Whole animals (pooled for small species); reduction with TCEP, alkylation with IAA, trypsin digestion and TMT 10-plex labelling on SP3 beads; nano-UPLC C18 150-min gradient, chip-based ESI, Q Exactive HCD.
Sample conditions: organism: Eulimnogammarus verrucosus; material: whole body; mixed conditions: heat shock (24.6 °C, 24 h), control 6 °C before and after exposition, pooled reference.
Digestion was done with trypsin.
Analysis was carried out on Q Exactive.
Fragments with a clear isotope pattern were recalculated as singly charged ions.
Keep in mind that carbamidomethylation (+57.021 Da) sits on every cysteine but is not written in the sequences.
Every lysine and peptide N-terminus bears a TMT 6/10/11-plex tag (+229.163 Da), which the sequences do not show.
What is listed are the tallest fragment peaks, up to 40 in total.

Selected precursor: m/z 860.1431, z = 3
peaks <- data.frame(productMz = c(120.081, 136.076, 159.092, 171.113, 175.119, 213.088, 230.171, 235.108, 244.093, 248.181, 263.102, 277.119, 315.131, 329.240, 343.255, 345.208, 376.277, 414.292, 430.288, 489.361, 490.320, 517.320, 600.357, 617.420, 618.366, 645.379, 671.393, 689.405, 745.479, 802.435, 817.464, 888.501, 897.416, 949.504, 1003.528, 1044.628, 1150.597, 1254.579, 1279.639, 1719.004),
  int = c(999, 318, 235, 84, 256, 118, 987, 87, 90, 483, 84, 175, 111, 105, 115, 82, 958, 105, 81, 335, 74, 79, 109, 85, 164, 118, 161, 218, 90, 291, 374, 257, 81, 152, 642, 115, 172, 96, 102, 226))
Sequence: SLSTAQADFEALAALDQQIK
Assignment confidence: 0.99
Modified residues: only the fixed ones; Elemental formula: C108[13C]8H190N26[15N]2O37; Monoisotopic mass: 2577.4056 Da; Error: +0.7 ppm; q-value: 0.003; Order not fixed by the main ion series: S1-L2, A11-A13, A14-D16
Explained peaks: {"y1": 376.277, "y2": 489.361, "y3": 617.420, "y4": 745.479, "y7": 1044.628, "b2": 430.288, "b3": 517.320, "b4": 618.366, "b5": 689.405, "b6": 817.464, "b7": 888.501, "b8": 1003.528, "b9": 1150.597, "b10": 1279.639, "b4-H2O": 600.357, "b5-H2O": 671.393, "int. DF-CO": 235.108, "int. DQ": 244.093, "int. DF": 263.102, "int. FE": 277.119, "int. QAD": 315.131, "Imm-F": 120.081, "intact tag": 230.171}